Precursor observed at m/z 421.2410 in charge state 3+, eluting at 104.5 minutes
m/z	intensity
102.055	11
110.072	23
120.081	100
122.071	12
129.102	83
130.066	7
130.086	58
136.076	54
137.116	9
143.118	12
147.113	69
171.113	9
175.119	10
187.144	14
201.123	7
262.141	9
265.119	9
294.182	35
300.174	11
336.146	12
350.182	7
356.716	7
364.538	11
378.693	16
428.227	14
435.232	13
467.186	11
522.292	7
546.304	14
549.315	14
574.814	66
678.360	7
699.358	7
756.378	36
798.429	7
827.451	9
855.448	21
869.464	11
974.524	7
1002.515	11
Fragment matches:
147.113  y1 +K
294.182  y2 +F
522.292  y4 +EV
546.304  y8++
364.538  y8+++
574.814  y9++ +G
171.113  b2 +IG
869.464  b7
435.232  b7++
129.102  y1-H2O
130.086  y1-NH3
143.118  a2
102.055  Imm-E
110.072  Imm-H
120.081  Imm-F
136.076  Imm-Y
Potential peptides:
* IGHRYIEVFK - 0.99
Precursor error: +2.6 ppm | Share of listed intensity explained: 68% | Source protein: Heterogeneous nuclear ribonucleoprotein F (HNRNPF, P52597) | Organism: Homo sapiens | Observed mass: 1260.701 Da | Order not shown by the fragments: H3-I6

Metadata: The sample under study is from Homo sapiens. Sample details: material: formalin-fixed paraffin-embedded tumor tissue; clinical group: diffuse large B-cell lymphoma; mixed: patient tumor and super-SILAC cell line standard; extract: tryptic peptides, strong anion exchange fractionation. Proteins were proteolysed with trypsin. Fragmentation = HCD.